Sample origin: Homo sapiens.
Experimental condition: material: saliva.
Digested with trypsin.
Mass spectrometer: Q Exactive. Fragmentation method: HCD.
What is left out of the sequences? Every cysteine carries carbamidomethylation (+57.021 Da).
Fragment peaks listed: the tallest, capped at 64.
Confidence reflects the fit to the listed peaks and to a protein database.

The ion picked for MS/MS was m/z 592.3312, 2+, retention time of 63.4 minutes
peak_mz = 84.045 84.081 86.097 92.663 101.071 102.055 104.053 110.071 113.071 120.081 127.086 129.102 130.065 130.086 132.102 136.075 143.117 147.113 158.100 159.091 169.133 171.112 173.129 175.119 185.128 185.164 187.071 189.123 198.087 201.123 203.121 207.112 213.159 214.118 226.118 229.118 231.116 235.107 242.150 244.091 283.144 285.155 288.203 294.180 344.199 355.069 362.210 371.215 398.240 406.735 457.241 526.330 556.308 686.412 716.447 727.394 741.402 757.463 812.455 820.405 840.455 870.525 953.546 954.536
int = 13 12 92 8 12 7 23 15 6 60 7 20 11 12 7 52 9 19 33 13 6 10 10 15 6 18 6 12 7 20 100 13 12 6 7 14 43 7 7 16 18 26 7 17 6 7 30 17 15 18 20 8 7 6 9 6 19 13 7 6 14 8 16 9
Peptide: MVLVNAVYFK (confidence 0.99)
Modified residues: none
Chemical formula: C57H90N12O13S
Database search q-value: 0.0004
Order not fixed by the main ion series: M1-V2, N5-A6
Assigned peaks: 147.113 -> y1, 294.180 -> y2, 457.241 -> y3, 556.308 -> y4, 741.402 -> y6, 840.455 -> y7, 953.546 -> y8, 231.116 -> b2, 344.199 -> b3, 129.102 -> y1-H2O, 130.086 -> y1-NH3, 203.121 -> a2, 143.117 -> int(AV-CO), 171.112 -> int(AV), 185.164 -> int(VL-CO), 213.159 -> int(VL), 214.118 -> int(VN), 285.155 -> int(VNA), 398.240 -> int(LVNA), 84.081 -> imm K-NH3, 86.097 -> imm L/I, 104.053 -> imm M, 120.081 -> imm F, 136.075 -> imm Y